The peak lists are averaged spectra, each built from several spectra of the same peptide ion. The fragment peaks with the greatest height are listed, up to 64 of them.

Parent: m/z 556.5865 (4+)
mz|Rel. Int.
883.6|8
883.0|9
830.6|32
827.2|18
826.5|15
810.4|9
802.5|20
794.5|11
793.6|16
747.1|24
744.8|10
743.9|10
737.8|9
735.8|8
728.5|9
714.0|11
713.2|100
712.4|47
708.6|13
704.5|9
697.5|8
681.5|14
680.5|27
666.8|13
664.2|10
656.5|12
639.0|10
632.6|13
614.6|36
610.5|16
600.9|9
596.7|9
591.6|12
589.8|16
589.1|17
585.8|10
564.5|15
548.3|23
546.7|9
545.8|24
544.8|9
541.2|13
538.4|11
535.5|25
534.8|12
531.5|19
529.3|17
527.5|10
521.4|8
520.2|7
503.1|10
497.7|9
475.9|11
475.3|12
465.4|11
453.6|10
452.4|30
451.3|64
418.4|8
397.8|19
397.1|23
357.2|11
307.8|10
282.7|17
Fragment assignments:
451.3 → y1+ +K[iTRAQ8plex]
564.5 → y2+ +L
545.8 → y7++
610.5 → y8++ +E
747.1 → y10++ +C[Carbamidomethyl]L
418.4 → b1+ +[iTRAQ8plex]-I
531.5 → b2+ +I
830.6 → b12++
614.6 → b3-H2O+
Possible peptides:
1. [iTRAQ8plex]-IITVC[Carbamidomethyl]LEGLENILK[iTRAQ8plex] | firm, 99%
Mods: an iTRAQ 8-plex tag on the N-terminus, carbamidomethylation on C5 and an iTRAQ 8-plex tag on K14
Order taken from the database: T3-V4, C5-L6, G8-I12

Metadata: The sample was obtained from Arabidopsis thaliana. Fragmentation technique: CID. Low-resolution MS/MS; allow 0.5 m/z on fragment masses.